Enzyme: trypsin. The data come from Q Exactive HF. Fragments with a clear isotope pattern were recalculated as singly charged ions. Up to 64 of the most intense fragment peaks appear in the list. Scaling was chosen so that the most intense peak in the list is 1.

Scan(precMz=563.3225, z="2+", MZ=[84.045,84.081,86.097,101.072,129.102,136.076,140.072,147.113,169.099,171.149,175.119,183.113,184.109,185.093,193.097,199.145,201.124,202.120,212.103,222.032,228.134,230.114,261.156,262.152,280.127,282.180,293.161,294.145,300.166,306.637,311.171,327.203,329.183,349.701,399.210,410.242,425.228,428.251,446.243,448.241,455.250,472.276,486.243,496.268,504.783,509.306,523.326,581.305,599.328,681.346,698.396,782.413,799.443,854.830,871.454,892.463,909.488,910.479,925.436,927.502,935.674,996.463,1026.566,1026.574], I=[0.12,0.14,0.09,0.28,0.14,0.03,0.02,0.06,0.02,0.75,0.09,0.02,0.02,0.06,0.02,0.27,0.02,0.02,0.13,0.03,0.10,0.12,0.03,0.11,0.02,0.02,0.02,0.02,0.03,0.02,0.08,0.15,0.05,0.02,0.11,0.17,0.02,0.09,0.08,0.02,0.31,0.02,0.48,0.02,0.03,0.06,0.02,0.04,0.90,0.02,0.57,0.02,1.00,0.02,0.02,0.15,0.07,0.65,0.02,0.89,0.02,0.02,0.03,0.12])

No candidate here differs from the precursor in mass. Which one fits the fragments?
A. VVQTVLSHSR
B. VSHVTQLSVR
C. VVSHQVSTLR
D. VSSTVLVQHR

It is A, VVQTVLSHSR. Matched ions (b and y): 14 for A, 2 for B, 4 for C and 2 for D.

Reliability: 0.99
Matched peaks:
imm(Q-NH3)	84.045
imm(L/I)	86.097
imm(Q)	101.072
a2	171.149
y1	175.119
int(TV-H2O)	183.113
b2	199.145
int(TV)	201.124
int(QT-CO)	202.120
int(QT-H2O)	212.103
int(VQ)	228.134
int(QT)	230.114
y2	262.152
y5^2	300.166
int(VQT-H2O)	311.171
b3	327.203
int(VQT)	329.183
y6^2	349.701
y3	399.210
b4-H2O	410.242
b4	428.251
y8-H2O^2	455.250
y4	486.243
y9-H2O^2	504.783
b5-H2O	509.306
y5	599.328
y6	698.396
y7-NH3	782.413
y7	799.443
y8-H2O	909.488
y8-NH3	910.479
y8	927.502
y9	1026.566